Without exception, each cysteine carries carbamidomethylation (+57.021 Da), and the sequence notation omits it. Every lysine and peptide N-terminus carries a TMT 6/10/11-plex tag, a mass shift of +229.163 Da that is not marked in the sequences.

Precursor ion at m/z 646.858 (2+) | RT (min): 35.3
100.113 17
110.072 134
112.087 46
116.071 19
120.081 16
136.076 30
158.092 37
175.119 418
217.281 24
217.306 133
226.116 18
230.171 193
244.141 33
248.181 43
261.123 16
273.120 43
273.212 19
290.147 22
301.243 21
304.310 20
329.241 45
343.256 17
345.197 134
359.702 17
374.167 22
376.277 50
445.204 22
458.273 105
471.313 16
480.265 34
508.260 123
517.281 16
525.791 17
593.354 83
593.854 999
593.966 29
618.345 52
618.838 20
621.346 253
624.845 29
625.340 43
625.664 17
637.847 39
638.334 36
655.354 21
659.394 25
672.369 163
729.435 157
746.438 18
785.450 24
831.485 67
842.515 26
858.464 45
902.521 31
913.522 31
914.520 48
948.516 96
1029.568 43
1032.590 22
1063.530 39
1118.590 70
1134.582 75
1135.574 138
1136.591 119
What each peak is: 175.119 -> y1; 290.147 -> y2; 672.369 -> y6; 785.450 -> y7; 948.516 -> y8; 345.197 -> b1; 508.260 -> b2; 621.346 -> b3; 831.485 -> b5; 902.521 -> b6; 1118.590 -> b8; 158.092 -> y1-17; 273.120 -> y2-17; 374.167 -> y3-17; 445.204 -> y4-17; 480.265 -> a2; 593.354 -> a3; 637.847 -> p-18^2; 112.087 -> immonium R-17; 136.076 -> immonium Y; 230.171 -> tag ion
Interpretation: DYIPIATDR
Match confidence: 0.99
Chemical formula: C55[13C]4H94N13[15N]O18 | Theoretical neutral mass: 1291.6975 Da | Matched intensity: 41% | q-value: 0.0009 | Protein's organism: Rattus norvegicus | Neutral mass: 1291.701 Da | Residues the ladder does not order: P4-I5

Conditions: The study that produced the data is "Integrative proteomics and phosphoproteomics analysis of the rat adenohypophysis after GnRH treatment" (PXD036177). Sample origin: Rattus norvegicus. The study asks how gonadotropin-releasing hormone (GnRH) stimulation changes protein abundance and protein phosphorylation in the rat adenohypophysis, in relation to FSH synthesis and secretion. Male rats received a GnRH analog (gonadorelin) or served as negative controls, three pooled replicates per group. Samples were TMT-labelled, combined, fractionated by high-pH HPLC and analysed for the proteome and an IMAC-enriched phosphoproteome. Recorded for this sample: material: adenohypophysis; multiplexed conditions: negative control and GnRH (gonadorelin) treated. Proteolysis was carried out with trypsin. Mass spectrometer Q Exactive HF, fragmentation HCD.